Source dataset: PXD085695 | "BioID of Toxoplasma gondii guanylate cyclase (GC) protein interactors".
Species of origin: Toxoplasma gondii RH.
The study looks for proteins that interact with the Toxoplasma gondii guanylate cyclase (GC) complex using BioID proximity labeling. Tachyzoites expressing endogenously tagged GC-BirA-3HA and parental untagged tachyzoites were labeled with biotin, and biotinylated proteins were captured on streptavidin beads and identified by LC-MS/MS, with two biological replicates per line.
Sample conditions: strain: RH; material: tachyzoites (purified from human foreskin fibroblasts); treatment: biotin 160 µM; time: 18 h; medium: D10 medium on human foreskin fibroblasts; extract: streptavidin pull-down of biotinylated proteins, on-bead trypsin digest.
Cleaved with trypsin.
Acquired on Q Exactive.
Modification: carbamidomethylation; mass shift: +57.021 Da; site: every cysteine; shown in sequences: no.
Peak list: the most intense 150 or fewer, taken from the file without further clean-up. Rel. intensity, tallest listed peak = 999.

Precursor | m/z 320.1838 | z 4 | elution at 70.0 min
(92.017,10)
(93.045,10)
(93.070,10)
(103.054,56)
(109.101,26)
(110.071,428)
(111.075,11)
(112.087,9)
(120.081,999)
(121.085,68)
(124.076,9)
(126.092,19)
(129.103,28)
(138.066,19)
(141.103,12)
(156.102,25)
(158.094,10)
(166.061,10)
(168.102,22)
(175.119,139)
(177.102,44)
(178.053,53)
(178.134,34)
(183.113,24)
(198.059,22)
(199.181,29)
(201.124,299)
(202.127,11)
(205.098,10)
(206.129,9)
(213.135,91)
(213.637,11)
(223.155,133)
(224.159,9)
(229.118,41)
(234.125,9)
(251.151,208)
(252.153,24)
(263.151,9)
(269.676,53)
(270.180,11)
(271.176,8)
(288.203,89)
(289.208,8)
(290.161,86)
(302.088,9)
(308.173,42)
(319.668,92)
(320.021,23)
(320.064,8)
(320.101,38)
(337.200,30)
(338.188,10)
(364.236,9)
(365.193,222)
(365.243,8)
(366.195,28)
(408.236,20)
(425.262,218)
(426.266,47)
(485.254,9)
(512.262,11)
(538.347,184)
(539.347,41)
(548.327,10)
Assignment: HLGGFDIIHLR (firm, 99%)
PTMs: none
Chemical formula: C59H92N18O14
Intensity explained: 85%
Bond coverage: 8 of 10
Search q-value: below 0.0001
Source protein: 40S ribosomal protein S4 (TgIb.0120c, A0ABF7PGW4)
Explained peaks: y1 = 175.12 | y2 = 288.20 | y3 = 425.26 | y3^2 = 213.14 | y4 = 538.35 | y4^2 = 269.68 | b2 = 251.15 | b3 = 308.17 | b4 = 365.19 | b5 = 512.26 | y1-NH3 = 158.09 | y2-NH3 = 271.18 | y3-NH3 = 408.24 | b3-H2O = 290.16 | a2 = 223.16 | a4 = 337.20 | GF-CO internal = 177.10 | DI-CO internal = 201.12 | GF internal = 205.10 | DI internal = 229.12 | IIH internal = 364.24 | immonium H = 110.07 | immonium R-NH3 = 112.09 | immonium F = 120.08 | immonium H 13C = 111.08 | immonium F 13C = 121.09 | DI-CO internal 13C = 202.13 | y3^2 13C = 213.64 | a2 13C = 224.16 | b2 13C = 252.15 | y4^2 13C = 270.18 | y2 13C = 289.21 | b4 13C = 366.20 | y3 13C = 426.27 | y4 13C = 539.35